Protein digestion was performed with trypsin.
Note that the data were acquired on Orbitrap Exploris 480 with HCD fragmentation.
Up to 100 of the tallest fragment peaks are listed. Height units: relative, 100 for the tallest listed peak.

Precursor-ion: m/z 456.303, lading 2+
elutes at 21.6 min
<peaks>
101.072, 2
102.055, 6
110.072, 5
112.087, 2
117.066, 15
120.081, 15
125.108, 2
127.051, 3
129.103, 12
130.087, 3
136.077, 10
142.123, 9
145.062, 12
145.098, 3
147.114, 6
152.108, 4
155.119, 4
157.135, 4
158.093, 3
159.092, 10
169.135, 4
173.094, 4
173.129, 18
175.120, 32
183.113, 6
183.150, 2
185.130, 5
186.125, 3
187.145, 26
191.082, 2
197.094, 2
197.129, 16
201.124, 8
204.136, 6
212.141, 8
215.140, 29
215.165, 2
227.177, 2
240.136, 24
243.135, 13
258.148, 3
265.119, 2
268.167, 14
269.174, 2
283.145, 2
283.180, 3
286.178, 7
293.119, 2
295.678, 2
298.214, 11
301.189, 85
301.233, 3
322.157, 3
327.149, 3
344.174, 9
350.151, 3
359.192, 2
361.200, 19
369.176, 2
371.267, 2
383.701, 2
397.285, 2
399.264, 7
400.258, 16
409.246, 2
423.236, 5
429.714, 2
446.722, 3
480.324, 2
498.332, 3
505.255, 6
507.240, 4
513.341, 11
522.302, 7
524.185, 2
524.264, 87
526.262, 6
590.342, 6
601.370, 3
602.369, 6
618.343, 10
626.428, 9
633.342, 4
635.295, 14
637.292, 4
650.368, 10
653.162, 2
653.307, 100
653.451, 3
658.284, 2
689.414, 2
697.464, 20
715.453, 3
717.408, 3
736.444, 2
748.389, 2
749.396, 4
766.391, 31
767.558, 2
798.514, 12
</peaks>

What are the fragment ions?
y1 +K 147.114, y2 +G 204.136, y3 +P 301.189, y4 +V 400.258, y5 +L 513.341, y6 +L 626.428, y7 +A 697.464, y8 +T 798.514, b2 +LT 215.140, b3 +A 286.178, b4 +L 399.264, y1-H2O 129.103, y1-NH3 130.087, y2-H2O 186.125, y3-H2O 283.180, b2-H2O 197.129, b3-H2O 268.167, a2 187.145, a4 371.267, ALL internal 298.214, ALLV internal 397.285

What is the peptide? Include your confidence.
* LTALLVPGK (0.99)
Probably mixed in: GSLEYWR, charge 2, m/z 455.73; its peaks: b2 145.062, y1 175.120, b3 258.148, y2 361.200, y3 524.264, y4 653.307, y5 766.391